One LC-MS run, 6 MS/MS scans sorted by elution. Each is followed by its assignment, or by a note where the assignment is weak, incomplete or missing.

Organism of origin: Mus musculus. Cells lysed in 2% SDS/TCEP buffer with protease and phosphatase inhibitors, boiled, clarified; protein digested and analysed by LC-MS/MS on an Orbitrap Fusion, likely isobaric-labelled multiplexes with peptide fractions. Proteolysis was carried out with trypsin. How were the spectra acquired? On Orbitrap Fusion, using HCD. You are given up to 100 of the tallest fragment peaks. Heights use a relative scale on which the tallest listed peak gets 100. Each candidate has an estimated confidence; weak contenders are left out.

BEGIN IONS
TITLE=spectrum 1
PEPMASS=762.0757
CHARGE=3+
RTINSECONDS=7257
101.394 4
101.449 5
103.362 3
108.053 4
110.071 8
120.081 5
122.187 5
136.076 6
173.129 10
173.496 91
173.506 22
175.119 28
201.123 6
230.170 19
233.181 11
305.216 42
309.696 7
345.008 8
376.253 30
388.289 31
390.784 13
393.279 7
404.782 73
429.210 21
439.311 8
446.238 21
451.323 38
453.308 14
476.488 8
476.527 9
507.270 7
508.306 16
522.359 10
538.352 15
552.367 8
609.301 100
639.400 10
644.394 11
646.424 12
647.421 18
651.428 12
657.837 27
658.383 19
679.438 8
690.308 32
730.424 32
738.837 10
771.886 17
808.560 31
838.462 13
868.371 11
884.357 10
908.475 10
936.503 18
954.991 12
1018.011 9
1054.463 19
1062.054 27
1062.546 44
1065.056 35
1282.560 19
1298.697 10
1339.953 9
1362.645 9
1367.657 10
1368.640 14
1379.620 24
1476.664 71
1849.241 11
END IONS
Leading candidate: [+304.2071]-AK[+304.2071]PPPMGLC[+57.0215]DYPSSR
Chance of being right: 0.99
Peak assignments:
y_5	609.301
b_2^2	404.782
y_13	1476.664
cleaved tag	305.216
y_12^2	690.308
b_2	808.560
b_1	376.253
y_1	175.119
y_12	1379.620
y_4	446.238
y_4-17	429.210
y_11	1282.560
y_9	1054.463
b_3^2	453.308
b_10^2	838.462
y_14^2	954.991
b_7^2	644.394
y_7	884.357
y_13^2	738.837
immonium Y	136.076

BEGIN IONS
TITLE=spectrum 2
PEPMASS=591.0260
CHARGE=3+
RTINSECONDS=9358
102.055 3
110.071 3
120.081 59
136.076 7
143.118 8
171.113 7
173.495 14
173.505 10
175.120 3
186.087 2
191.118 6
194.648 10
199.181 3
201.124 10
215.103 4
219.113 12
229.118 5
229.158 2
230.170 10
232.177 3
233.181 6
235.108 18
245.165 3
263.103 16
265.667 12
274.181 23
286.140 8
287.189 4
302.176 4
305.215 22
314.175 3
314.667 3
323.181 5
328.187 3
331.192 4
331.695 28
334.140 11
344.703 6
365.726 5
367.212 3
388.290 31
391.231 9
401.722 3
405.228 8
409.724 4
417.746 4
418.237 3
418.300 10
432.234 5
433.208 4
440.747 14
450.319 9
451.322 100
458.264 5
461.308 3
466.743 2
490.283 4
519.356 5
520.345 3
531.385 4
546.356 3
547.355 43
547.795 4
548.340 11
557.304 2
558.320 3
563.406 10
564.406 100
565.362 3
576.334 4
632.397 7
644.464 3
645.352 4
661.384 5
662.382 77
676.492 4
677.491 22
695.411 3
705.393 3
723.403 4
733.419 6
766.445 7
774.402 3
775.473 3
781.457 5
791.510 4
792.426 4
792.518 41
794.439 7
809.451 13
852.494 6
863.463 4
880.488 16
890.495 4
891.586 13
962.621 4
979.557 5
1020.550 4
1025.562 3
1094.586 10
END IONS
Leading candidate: NK[+304.2071]DFAVDIIK[+304.2071]
Chance of being right: 0.99
Peak assignments:
y_2	564.406
y_1	451.322
b_3	662.382
immonium F	120.081
b_2	547.355
y_4	792.518
b_3^2	331.695
b_2^2	274.181
y_3	677.491
cleaved tag	305.215
int DF-28	235.108
int DF	263.103
b_5	880.488
b_5^2	440.747
b_4	809.451
y_5	891.586
b_2-17^2	265.667
int FA	219.113
int K[+304.2071]D	548.340
int DFA	334.140
int DI-28	201.124
b_7	1094.586
b_4^2	405.228
int AVD	286.140
int AV-28	143.118
int K[+304.2071]DFA	766.445
int AV	171.113
int FA-28	191.118
a_5	852.494
a_4	781.457
b_5-17^2	432.234
b_6	979.557
a_2	519.356
int DI	229.118
b_3-17^2	323.181
b_5-17	863.463
b_3-17	645.352
b_4-17	792.426
b_7^2	547.795
y_6	962.621
int DFAV	433.208
b_6^2	490.283
int VD	215.103
int K[+304.2071]D-28	520.345
int VDI	328.187
int K[+304.2071]DF	695.411

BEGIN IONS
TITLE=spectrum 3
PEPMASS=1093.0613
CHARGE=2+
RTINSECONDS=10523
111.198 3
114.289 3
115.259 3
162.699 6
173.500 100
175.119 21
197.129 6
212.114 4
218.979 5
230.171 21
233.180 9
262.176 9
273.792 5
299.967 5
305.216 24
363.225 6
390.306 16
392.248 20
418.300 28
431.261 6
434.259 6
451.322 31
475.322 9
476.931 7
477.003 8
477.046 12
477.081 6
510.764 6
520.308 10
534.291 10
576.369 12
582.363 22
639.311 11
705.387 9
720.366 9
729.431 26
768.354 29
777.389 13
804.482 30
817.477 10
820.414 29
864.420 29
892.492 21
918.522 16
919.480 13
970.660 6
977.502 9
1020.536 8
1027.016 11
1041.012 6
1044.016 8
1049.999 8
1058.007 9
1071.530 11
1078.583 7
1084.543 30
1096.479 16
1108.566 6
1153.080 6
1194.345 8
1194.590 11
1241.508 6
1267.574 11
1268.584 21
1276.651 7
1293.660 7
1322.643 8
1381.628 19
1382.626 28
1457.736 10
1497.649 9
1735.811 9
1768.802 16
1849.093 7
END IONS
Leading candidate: [+304.2071]-LGTLDNPSSLDETAYER
Chance of being right: 0.90
Peak assignments:
b_5	804.482
p-17^2	1084.543
y_6	768.354
b_1	418.300
y_12 M+1	1382.626
cleaved tag	305.216
y_1	175.119
y_12	1381.628
a_1	390.306
b_6	918.522
b_3	576.369
y_11	1267.574
y_5	639.311
b_2	475.322

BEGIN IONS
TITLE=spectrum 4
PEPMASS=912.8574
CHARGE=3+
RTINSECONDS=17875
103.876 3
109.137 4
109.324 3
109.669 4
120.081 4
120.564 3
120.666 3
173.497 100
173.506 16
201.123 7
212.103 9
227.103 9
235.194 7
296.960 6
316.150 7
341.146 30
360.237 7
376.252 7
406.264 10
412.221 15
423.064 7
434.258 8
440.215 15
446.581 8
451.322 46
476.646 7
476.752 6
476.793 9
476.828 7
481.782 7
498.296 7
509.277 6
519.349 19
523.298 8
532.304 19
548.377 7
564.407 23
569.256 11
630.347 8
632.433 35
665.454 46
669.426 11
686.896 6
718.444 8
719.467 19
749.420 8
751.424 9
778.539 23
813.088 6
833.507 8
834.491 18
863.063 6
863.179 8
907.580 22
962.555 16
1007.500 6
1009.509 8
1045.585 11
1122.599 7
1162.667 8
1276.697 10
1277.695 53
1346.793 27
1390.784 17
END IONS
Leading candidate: [+304.2071]-TILSN[+0.9840]QTVDIPENVEITLK[+304.2071]
Chance of being right: 0.85
Could also be: [+304.2071]-TILSNQ[+0.9840]TVDIPENVEITLK[+304.2071] - 0.15
These differ only in where the modification sits.
Peak assignments, assuming the first:
b_9	1277.695
y_3	665.454
y_1	451.322
b_3	632.433
int PEN	341.146
y_9	1346.793
y_2	564.407
y_4	778.539
y_5	907.580
b_2	519.349
b_4	719.467
b_5	834.491
b_10	1390.784
b_6	962.555
int PENV	440.215
b_7-18	1045.585
int PENVE	569.256
b_1	406.264
int PE	227.103
b_8	1162.667
int LSN[+0.9840]	316.150
int LS	201.123

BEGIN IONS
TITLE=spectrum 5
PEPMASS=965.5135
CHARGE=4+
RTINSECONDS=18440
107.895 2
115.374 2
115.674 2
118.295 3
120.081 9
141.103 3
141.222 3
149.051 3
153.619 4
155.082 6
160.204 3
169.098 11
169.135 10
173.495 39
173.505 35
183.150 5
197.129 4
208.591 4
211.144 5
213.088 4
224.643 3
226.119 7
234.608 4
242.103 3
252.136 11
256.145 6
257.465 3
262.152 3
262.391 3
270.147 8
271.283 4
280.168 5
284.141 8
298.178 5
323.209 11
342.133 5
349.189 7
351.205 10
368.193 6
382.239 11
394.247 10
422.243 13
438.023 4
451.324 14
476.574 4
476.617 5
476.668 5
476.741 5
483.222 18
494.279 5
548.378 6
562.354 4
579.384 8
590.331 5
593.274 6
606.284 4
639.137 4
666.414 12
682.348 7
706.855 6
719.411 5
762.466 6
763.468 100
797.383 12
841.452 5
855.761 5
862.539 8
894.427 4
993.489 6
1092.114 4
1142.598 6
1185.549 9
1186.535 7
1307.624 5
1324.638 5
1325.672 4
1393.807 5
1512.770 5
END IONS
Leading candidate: VSGAPAAQDPVTETPGPVAPAPATPWPLSSFVPSQK[+304.2071]
Chance of being right: 0.90
Peak assignments:
y_4	763.468
int PAAQD	483.222
y_1	451.324
int PGPVA	422.243
y_3	666.414
b_9	797.383
int PGP	252.136
y_4^2	382.239
b_2-18	169.098
int PGPV	351.205
immonium F	120.081
y_5	862.539
y_2	579.384
int PAT	270.147
b_3-18	226.119
b_8	682.348
b_11	993.489
int PAAQ	368.193
int PWPL	494.279
b_14	1324.638
int PVT	298.178
y_10	1393.807
int PVT-18	280.168
b_14-17	1307.624
y_2-17	562.354
b_10	894.427

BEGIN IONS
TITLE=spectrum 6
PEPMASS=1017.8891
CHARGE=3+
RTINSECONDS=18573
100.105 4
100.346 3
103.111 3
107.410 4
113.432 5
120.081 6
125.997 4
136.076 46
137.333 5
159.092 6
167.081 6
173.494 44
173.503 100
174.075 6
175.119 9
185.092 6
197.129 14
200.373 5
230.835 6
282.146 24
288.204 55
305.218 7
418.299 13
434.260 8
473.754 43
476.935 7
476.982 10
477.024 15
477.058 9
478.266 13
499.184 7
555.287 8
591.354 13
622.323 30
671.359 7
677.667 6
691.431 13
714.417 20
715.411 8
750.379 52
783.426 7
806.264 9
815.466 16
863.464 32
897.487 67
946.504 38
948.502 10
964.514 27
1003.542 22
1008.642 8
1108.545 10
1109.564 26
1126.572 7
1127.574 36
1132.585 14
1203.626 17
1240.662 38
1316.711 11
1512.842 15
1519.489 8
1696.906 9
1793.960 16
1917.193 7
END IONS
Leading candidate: [+304.2071]-EGMQLTYLP[+15.9949]PSPVLAESTTPITDIR as its M+2 isotope
Chance of being right: 0.65
Could also be: [+304.2071]-EGMQLTYLPP[+15.9949]SPVLAESTTPITDIR as its M+2 isotope - 0.20
These differ only in where the modification sits.
Peak assignments, assuming the first:
y_2	288.204
b_4	750.379
immonium Y	136.076
b_6-18	946.504
b_8	1240.662
b_7	1127.574
b_5	863.464
b_3	622.323
b_6	964.514
b_7-18	1109.564
int PSP	282.146
y_9	1003.542
y_6	714.417
y_11	1203.626
y_7	815.466
y_14	1512.842
y_10	1132.585
int PV	197.129
y_12	1316.711
y_1	175.119
y_16	1696.906
b_1	434.260
cleaved tag	305.218
int PS	185.092
int PS-18	167.081